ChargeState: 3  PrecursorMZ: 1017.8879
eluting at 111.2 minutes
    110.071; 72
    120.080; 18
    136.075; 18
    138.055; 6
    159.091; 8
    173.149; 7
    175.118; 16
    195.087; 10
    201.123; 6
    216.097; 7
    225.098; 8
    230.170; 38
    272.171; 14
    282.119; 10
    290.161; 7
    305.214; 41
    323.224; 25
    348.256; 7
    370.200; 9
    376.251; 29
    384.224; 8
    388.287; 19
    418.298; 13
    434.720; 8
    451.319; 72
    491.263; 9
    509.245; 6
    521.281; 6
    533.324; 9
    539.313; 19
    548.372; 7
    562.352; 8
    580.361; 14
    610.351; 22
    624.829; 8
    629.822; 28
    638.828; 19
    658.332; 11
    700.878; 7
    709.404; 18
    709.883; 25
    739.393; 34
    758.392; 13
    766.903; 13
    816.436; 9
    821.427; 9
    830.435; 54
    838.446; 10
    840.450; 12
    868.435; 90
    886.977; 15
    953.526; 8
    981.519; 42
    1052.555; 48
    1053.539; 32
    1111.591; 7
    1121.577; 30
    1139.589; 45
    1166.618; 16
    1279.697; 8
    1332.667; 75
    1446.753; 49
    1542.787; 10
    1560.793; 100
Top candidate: [TMTpro]-AYAEELASHGLNVILISQEEEK[TMTpro] (confident)
Modified residues: a TMTpro tag on the N-terminus and a TMTpro tag on K22
Monoisotopic mass: 3050.6421 Da
Precursor mass error: -0.1 ppm
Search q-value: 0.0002
Source protein: Inactive hydroxysteroid dehydrogenase-like protein 1 (Hsdl1, Q8BTX9)
Organism: Mus musculus
Order not shown by the fragments: G10-L11, S17-Q18
Peak labels:
    110.071; 72 <H immonium>
    120.080; 18 <?>
    136.075; 18 <Y immonium>
    138.055; 6 <?>
    159.091; 8 <?>
    173.149; 7 <?>
    175.118; 16 <?>
    195.087; 10 <int. HG>
    201.123; 6 <int. IS>
    216.097; 7 <int. SQ>
    225.098; 8 <int. SH>
    230.170; 38 <?>
    272.171; 14 <?>
    282.119; 10 <int. SHG>
    290.161; 7 <?>
    305.214; 41 <intact tag>
    323.224; 25 <?>
    348.256; 7 <a1>
    370.200; 9 <?>
    376.251; 29 <b1>
    384.224; 8 <int. GLNV>
    388.287; 19 <?>
    418.298; 13 <?>
    434.720; 8 <?>
    451.319; 72 <y1>
    491.263; 9 <?>
    509.245; 6 <?>
    521.281; 6 <?>
    533.324; 9 <?>
    539.313; 19 <b2>
    548.372; 7 <?>
    562.352; 8 <y2-H2O>
    580.361; 14 <y2>
    610.351; 22 <b3>
    624.829; 8 <?>
    629.822; 28 <b9-H2O++>
    638.828; 19 <b9++>
    658.332; 11 <b10-H2O++>
    700.878; 7 <?>
    709.404; 18 <y3>
    709.883; 25 <?>
    739.393; 34 <b4>
    758.392; 13 <?>
    766.903; 13 <?>
    816.436; 9 <?>
    821.427; 9 <y4-NH3>
    830.435; 54 <b13++>
    838.446; 10 <y4>
    840.450; 12 <?>
    868.435; 90 <b5>
    886.977; 15 <b14++>
    953.526; 8 <a6>
    981.519; 42 <b6>
    1052.555; 48 <b7>
    1053.539; 32 <y6>
    1111.591; 7 <a8>
    1121.577; 30 <b8-H2O>
    1139.589; 45 <b8>
    1166.618; 16 <y7>
    1279.697; 8 <y8>
    1332.667; 75 <?>
    1446.753; 49 <b11>
    1542.787; 10 <b12-H2O>
    1560.793; 100 <b12>

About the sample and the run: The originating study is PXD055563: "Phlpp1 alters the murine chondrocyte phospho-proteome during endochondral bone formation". Sample organism: Mus musculus. Digest: trypsin. Instrument | Orbitrap Fusion Lumos.